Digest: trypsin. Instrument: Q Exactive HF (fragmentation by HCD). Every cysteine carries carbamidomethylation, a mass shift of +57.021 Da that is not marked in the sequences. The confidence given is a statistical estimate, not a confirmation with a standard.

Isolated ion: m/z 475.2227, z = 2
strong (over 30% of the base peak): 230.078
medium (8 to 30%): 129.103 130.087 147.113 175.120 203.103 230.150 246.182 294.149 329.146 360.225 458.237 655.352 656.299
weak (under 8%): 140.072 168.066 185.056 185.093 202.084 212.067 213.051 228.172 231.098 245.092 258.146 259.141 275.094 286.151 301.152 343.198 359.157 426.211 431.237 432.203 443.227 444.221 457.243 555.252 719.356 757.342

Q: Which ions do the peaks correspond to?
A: 147.113 = y1; 656.299 = b6; 129.103 = y1-H2O; 203.103 = a2; 230.150 = y2-CH4SO; 130.087 = y1-NH3; 655.352 = y6-CH4SO; 294.149 = y2; 719.356 = y6; 426.211 = b4-H2O; 231.098 = b2; 444.221 = b4; 443.227 = precursor-CH4SO^2+

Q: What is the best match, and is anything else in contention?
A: TEGRPDM(+15.99)K
Chance of being right: 95%

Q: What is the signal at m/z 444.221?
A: The peak at m/z 444.221 belongs to b4, i.e. the first 4 residues (TEGR), charge 1+.